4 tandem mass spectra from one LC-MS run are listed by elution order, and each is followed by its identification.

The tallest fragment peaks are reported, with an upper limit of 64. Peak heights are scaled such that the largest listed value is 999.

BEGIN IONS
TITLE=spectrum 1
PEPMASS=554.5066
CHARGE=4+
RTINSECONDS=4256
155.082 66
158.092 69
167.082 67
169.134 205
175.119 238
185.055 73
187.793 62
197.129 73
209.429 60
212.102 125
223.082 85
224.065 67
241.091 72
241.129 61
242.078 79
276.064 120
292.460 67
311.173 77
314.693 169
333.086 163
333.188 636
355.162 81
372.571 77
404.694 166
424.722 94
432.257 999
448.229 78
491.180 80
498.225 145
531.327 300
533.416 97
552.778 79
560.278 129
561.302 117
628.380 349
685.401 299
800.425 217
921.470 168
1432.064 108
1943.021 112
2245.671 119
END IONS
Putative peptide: NM[Oxidation]VHPNVIC[Carbamidomethyl]DGC[Carbamidomethyl]N[Deamidated]GPVVGTR with an M+2 precursor
Assignment confidence: 90%
Also possible: none
Peak labels: internal GP (155.082) | y1-NH3 (158.092) | internal PV-CO (169.134) | y1 (175.119) | internal PV (197.129) | internal PN (212.102) | internal C[Carbamidomethyl]D (276.064) | internal PNV (311.173) | y6++ (314.693) | internal C[Carbamidomethyl]DG (333.086) | y3 (333.188) | b6++ (355.162) | b7++ (404.694) | y4 (432.257) | internal VHPN (448.229) | y5 (531.327) | y6 (628.380) | y7 (685.401) | y8 (800.425) | b8 (921.470)

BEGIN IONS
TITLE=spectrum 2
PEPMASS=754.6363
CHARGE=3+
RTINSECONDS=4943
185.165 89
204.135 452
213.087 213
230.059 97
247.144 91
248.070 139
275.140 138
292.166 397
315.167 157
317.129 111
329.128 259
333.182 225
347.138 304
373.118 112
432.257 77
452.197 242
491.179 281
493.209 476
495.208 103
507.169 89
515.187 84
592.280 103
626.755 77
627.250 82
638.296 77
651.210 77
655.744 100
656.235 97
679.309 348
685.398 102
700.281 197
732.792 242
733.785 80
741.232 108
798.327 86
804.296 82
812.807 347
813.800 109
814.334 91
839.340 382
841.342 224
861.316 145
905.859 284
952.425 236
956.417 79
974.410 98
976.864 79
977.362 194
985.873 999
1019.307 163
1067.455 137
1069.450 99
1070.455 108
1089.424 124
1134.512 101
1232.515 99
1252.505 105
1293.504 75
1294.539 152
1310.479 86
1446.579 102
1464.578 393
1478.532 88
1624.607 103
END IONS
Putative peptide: YKC[Carbamidomethyl]SVC[Carbamidomethyl]PDYDLC[Carbamidomethyl]SVC[Carbamidomethyl]EGK with a sodium ion in place of a proton (+21.982 Da); the site is not settled
Assignment confidence: 90%
Also possible: none
Peak labels: y2 (204.135) | internal PD (213.087) | internal C[Carbamidomethyl]S-H2O (230.059) | internal C[Carbamidomethyl]S (248.070) | b2-NH3 (275.140) | b2 (292.166) | y3-H2O (315.167) | internal C[Carbamidomethyl]SV-H2O (329.128) | internal C[Carbamidomethyl]SV (347.138) | internal C[Carbamidomethyl]PD (373.118) | b3 (452.197) | y4 (493.209) | internal C[Carbamidomethyl]SVC[Carbamidomethyl] (507.169) | y5 (592.280) | y10++ (626.755) | b5 (638.296) | b10++ (655.744) | y6 (679.309) | y17+++ (700.281) | y12++ (732.792) | b6 (798.327) | y13-NH3++ (804.296) | y13++ (812.807) | y7 (839.340) | y15++ (905.859) | y8 (952.425) | y16-H2O++ (976.864) | y16-NH3++ (977.362) | y16++ (985.873) | y9 (1089.424) | y10 (1252.505) | b10 (1310.479) | y12-H2O (1446.579) | y12 (1464.578) | y13 (1624.607)

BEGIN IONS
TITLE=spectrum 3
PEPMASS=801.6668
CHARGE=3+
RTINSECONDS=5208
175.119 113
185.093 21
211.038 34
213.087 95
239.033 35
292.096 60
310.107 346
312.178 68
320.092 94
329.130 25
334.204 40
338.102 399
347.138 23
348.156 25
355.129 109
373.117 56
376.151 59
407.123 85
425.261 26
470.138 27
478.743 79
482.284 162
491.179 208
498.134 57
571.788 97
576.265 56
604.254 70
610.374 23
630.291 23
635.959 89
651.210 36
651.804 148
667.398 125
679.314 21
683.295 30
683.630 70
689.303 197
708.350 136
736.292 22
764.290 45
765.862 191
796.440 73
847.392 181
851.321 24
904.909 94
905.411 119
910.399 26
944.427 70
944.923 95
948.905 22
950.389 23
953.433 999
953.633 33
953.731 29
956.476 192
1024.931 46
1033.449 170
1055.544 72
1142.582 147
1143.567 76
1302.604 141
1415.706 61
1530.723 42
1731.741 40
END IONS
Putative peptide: C[Trioxidation]SVC[Carbamidomethyl]PDYDLC[Carbamidomethyl]SVC[Carbamidomethyl]EGKGLHR
Assignment confidence: 85%
Also possible: something unlisted (15%)
Peak labels: y1 (175.119) | internal PD-CO (185.093) | a2 (211.038) | internal PD (213.087) | b2 (239.033) | a3 (310.107) | y2 (312.178) | b3-H2O (320.092) | internal SVC[Carbamidomethyl]-H2O (329.130) | y6++ (334.204) | b3 (338.102) | internal SVC[Carbamidomethyl] (347.138) | internal C[Carbamidomethyl]PD (373.117) | internal PDY (376.151) | y3 (425.261) | a4 (470.138) | y8++ (478.743) | y4 (482.284) | internal PDYD (491.179) | b4 (498.134) | y10++ (571.788) | y5 (610.374) | y11++ (651.804) | y6 (667.398) | y17+++ (689.303) | y12++ (708.350) | internal PDYDLC[Carbamidomethyl] (764.290) | y13++ (765.862) | y7 (796.440) | y14++ (847.392) | y15++ (904.909) | y15++ 13C (905.411) | y16-H2O++ (944.427) | y16-NH3++ (944.923) | y16++ (953.433) | y8 (956.476) | y17-NH3++ (1024.931) | y17++ (1033.449) | y9 (1055.544) | y10 (1142.582) | y11 (1302.604) | y12 (1415.706) | y13 (1530.723)

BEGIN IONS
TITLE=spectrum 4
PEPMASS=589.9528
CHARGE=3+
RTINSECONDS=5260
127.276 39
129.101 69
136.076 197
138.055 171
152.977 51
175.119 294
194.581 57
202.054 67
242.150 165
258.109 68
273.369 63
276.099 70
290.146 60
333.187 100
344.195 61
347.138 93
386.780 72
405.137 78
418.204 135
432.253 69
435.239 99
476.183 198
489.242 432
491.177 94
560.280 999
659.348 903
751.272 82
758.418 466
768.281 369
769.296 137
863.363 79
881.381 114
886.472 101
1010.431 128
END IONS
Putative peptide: AM[Oxidation]QEYELQVVAAQDR with an M+1 precursor
Assignment confidence: 99%
Also possible: none
Peak labels: immonium Y (136.076) | y1 (175.119) | internal LQ (242.150) | internal QE (258.109) | internal M[Oxidation]Q (276.099) | y2 (290.146) | b3 (347.138) | y3 (418.204) | b4 (476.183) | y4 (489.242) | y5 (560.280) | y6 (659.348) | y7 (758.418) | b6 (768.281) | b7-H2O (863.363) | b7 (881.381) | y8 (886.472)

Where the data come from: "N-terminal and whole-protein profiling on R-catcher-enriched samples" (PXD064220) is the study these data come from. Recorded for this sample: organism: Homo sapiens; material: cell line lysate, R-catcher-enriched proteins; treatment: R-catcher pull-down (N-terminal arginylation binder); extract: whole-protein tryptic digest, high-pH RPLC fractionated; fraction: high-pH fraction 08. Peptides were generated by digestion with trypsin. Precursors were fragmented using HCD; instrument: Q Exactive.